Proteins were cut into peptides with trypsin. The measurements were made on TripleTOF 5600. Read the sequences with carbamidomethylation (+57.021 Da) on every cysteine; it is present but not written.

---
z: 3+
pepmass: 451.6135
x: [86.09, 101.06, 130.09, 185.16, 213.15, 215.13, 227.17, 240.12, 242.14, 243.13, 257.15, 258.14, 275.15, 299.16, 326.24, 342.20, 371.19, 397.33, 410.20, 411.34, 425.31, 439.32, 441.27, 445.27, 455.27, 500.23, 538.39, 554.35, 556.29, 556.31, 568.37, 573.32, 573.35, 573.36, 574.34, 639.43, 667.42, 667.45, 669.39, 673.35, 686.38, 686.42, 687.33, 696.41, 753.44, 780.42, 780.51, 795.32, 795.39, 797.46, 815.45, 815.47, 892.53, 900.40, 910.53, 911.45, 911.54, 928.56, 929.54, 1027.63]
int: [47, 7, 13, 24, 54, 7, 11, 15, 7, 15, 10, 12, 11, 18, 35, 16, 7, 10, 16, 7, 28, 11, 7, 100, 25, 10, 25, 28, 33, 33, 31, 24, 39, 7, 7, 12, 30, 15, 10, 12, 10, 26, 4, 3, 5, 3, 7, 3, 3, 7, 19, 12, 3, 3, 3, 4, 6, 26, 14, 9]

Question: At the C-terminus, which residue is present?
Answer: Lysine, i.e. K.

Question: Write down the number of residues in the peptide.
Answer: 12 residues.

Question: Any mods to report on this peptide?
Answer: No reportable modification.

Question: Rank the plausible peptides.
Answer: {"VLLVLELQGLQK": "high"}

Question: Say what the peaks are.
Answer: y1-17 at 130.09 | b3 at 326.24 | internal VLE at 342.20 | internal ELQ at 371.19 | b4 at 425.31 | y4 at 445.27 | b5 at 538.39 | y5-17 at 556.31 | b6 at 667.45 | y6-17 at 669.39 | y6 at 686.42 | b7 at 780.51 | y7-18 at 797.46 | y7 at 815.47 | y8-18 at 910.53 | y8-17 at 911.54 | y8 at 928.56 | y9 at 1027.63

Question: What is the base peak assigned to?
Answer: At m/z 445.27: y4, corresponding to the last 4 residues (GLQK), charge 1+.

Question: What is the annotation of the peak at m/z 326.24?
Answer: The ion observed at m/z 326.24 is b3. It represents the first 3 residues (VLL), charge 1+.

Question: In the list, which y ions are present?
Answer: y4, y6, y7, y8 and y9.